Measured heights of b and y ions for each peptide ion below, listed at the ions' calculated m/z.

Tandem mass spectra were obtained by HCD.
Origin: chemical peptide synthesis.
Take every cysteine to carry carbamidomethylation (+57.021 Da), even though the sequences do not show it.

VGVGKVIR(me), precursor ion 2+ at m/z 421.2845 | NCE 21
157.097; 90 b_2
189.135; 70 y_1
256.166; 80 b_3
293.705; 160 y_5^2+
302.219; 50 y_2
313.187; 40 b_4
343.240; 530 y_6^2+
371.750; 1000 y_7^2+
401.287; 210 y_3
441.282; 50 b_5
529.382; 100 y_4
540.350; 30 b_6
586.404; 510 y_5
653.434; 40 b_7
685.472; 70 y_6
742.493; 90 y_7

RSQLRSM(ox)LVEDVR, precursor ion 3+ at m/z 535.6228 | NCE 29
175.119; 40 y_1
274.187; 1000 y_2
608.827; 10 b_10^2+
617.325; 20 y_5
666.340; 790 b_11^2+
715.875; 20 b_12^2+

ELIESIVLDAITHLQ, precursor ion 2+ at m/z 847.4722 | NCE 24
147.076; 245 y_1
243.134; 286 b_2
260.160; 102 y_2
356.218; 204 b_3
397.219; 102 y_3
485.261; 163 b_4
498.267; 204 y_4
572.293; 122 b_5
611.351; 163 y_5
685.377; 224 b_6
726.409; 143 y_13^2+
784.445; 265 b_7
797.415; 918 y_7
897.529; 102 b_8
910.499; 1000 y_8
1009.568; 898 y_9
1122.652; 184 y_10
1209.684; 347 y_11
1338.726; 224 y_12
1451.810; 102 y_13

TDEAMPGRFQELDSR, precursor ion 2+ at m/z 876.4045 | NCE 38
175.119; 110 y_1
217.082; 160 b_2
262.151; 1000 y_2
346.124; 180 b_3
417.162; 140 b_4
490.262; 40 y_4
525.770; 10 y_8^2+
602.807; 60 y_10^2+
619.305; 30 y_5
668.327; 20 y_11^2+
703.846; 80 y_12^2+
768.367; 200 y_13^2+
894.432; 50 y_7
1262.547; 40 b_11
1375.631; 10 b_12
1490.658; 210 b_13

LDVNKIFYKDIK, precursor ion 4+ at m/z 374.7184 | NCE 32
147.113; 1000 y_1
229.118; 118 b_2
260.197; 985 y_2
375.224; 912 y_3
423.252; 15 y_10^3+
463.771; 15 y_7^2+
503.319; 206 y_4
527.818; 44 y_8^2+
570.325; 132 b_5
584.840; 44 y_9^2+
666.382; 235 y_5
813.451; 309 y_6
926.535; 177 y_7

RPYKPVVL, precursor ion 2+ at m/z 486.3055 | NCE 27
132.102; 30 y_1
231.170; 220 y_2
254.161; 40 b_2
321.690; 30 b_5^2+
371.224; 330 b_6^2+
417.224; 60 b_3
420.758; 1000 b_7^2+
427.292; 50 y_4
545.319; 180 b_4
741.441; 280 b_6
815.503; 30 y_7
840.509; 30 b_7

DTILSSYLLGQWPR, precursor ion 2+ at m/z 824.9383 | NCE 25
175.119; 30 y_1
217.082; 80 b_2
272.172; 480 y_2
330.166; 460 b_3
443.250; 290 b_4
458.251; 350 y_3
530.282; 120 b_5
586.310; 160 y_4
617.314; 30 b_6
643.331; 1000 y_5
660.359; 80 y_11^2+
716.901; 30 y_12^2+
756.415; 490 y_6
780.377; 90 b_7
869.499; 380 y_7
893.461; 190 b_8
1006.546; 100 b_9
1032.562; 270 y_8
1063.567; 30 b_10
1119.595; 320 y_9
1191.626; 20 b_11
1206.627; 580 y_10
1319.711; 170 y_11
1377.705; 30 b_12

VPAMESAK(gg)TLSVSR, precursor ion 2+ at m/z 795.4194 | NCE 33
175.119; 200 y_1
197.128; 220 b_2
262.151; 160 y_2
268.166; 260 b_3
399.206; 140 b_4
448.251; 250 y_4
561.336; 180 y_5
661.840; 150 y_11^2+
662.383; 340 y_6
745.885; 1000 y_13^2+
904.521; 370 y_7
975.558; 360 y_8
1062.590; 900 y_9
1191.633; 670 y_10
1322.673; 540 y_11
1393.710; 570 y_12
1490.763; 100 y_13

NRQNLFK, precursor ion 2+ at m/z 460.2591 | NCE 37
147.113; 430 y_1
257.130; 120 b_4^2+
271.151; 70 b_2
294.181; 180 y_2
399.210; 140 b_3
513.253; 1000 b_4
626.337; 480 b_5
773.405; 130 b_6

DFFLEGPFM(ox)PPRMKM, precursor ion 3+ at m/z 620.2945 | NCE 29
150.058; 735 y_1
263.103; 735 b_2
278.153; 59 y_2
410.171; 500 b_3
523.255; 88 b_4
575.782; 382 y_9^2+
604.293; 1000 y_10^2+
668.814; 912 y_11^2+
725.356; 647 y_12^2+
725.845; 441 b_12^2+
759.400; 353 y_6
798.890; 618 y_13^2+
855.413; 265 b_14^2+
906.436; 147 y_7

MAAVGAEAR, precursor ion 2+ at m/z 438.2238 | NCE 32
175.119; 120 y_1
203.085; 580 b_2
246.156; 280 y_2
274.122; 510 b_3
301.666; 30 y_6^2+
373.190; 10 b_4
375.199; 30 y_3
446.236; 80 y_4
503.257; 1000 y_5
602.326; 470 y_6
673.363; 800 y_7
744.400; 410 y_8

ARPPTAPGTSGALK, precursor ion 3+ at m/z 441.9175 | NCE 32
147.113; 210 y_1
228.146; 270 b_2
260.197; 140 y_2
262.153; 30 b_5^2+
288.671; 80 y_6^2+
297.672; 60 b_6^2+
325.198; 150 b_3
331.234; 40 y_3
365.708; 1000 y_8^2+
388.255; 120 y_4
401.227; 10 y_9^2+
475.287; 190 y_5
523.299; 480 b_5
576.335; 290 y_6
594.336; 810 b_6
633.357; 830 y_7
730.409; 590 y_8
748.410; 20 b_8
801.446; 30 y_9